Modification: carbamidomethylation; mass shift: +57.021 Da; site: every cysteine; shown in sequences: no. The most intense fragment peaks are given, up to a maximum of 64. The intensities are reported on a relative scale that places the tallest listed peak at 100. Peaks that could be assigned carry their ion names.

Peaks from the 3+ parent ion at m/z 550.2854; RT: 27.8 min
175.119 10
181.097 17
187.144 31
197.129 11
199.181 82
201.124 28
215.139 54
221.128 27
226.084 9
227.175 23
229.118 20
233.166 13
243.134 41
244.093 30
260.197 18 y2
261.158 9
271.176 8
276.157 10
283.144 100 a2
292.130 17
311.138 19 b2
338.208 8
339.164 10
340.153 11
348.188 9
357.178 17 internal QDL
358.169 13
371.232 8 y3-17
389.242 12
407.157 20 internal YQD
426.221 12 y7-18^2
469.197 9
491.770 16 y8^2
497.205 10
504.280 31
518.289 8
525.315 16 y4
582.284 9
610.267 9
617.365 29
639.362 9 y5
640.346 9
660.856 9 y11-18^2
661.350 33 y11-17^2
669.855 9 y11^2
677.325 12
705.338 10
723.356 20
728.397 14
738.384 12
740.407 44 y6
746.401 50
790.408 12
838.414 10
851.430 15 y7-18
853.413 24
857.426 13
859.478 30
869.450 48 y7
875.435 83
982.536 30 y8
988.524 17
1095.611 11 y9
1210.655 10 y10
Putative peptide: FYQDLLETNHQLK
How sure: 99%
Elemental formula: C75H113N19O23 | Precursor mass error: +5.3 ppm | Explained intensity: 32% | Residues whose order the peaks leave open: F1-Y2, H10-Q11, L12-K13

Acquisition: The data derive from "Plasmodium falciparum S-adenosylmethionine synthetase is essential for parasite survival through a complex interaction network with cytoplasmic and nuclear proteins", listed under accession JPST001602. Sample conditions: organism: Plasmodium falciparum; strain: NF54; extract: streptavidin pull-down of biotinylated proteins; method: nanoLC-MS/MS Orbitrap Exploris 480 DDA positive mode. Cleaved with trypsin. Ion dissociation was performed by HCD.